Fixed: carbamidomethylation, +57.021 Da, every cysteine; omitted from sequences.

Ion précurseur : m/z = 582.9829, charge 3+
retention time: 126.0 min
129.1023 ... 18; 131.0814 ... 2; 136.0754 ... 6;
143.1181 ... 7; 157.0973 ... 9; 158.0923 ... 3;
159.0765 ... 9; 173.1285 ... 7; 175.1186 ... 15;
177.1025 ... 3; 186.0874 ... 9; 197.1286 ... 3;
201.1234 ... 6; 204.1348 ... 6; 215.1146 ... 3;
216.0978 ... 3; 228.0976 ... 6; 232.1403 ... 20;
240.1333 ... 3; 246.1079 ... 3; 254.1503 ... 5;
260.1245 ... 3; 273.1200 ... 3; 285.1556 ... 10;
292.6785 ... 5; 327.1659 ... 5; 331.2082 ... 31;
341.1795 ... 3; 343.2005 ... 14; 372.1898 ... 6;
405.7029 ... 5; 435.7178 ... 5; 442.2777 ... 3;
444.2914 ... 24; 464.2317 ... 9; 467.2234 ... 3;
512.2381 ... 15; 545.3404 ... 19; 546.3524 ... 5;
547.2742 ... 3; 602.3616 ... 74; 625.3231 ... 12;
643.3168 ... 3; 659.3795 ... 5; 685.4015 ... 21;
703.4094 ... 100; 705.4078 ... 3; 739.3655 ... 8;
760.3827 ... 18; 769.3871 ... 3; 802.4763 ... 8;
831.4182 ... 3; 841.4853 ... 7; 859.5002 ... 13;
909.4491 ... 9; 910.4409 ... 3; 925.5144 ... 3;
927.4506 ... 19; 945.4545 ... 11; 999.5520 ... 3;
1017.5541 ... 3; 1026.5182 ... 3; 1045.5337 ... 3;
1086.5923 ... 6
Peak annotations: 129.1023 [a2]; 131.0814 [int(GT-CO)]; 157.0973 [b2]; 158.0923 [y1-NH3]; 159.0765 [int(GT)]; 173.1285 [int(LS-CO)]; 175.1186 [y1]; 186.0874 [int(GQ)]; 201.1234 [int(LS)]; 215.1146 [y2-NH3]; 216.0978 [int(QS)]; 228.0976 [int(SGT-H2O)]; 232.1403 [y2]; 246.1079 [int(SGT)]; 260.1245 [int(TGT)]; 273.1200 [int(GQS)]; 285.1556 [b3]; 292.6785 [y6-H2O++]; 331.2082 [y3]; 343.2005 [y7-H2O++]; 372.1898 [b4]; 444.2914 [y4]; 545.3404 [y5]; 602.3616 [y6]; 685.4015 [y7-H2O]; 703.4094 [y7]; 769.3871 [b9-H2O]; 802.4763 [y8]; 841.4853 [y9-H2O]; 859.5002 [y9]; 927.4506 [b11-H2O]; 945.4545 [b11]; 999.5520 [y11-H2O]; 1026.5182 [b12-H2O]; 1086.5923 [y12-H2O]
Top candidate: VGQSGTLSGTGVTGTLVGR
Reliability: firm
Lower-ranked matches: -
Modified residues: none | Chemical formula: C72H127N23O27 | Mass error: -0.2 ppm | Explained intensity: 75% | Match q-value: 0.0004 | Observed mass: 1745.927 Da | Order taken from the database: V1-G2, G5-T10

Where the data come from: Sample details: organism: Synechococcus; treatment: cyanophage infection. The peptides come from proteins digested with trypsin. Setup: Q Exactive, HCD.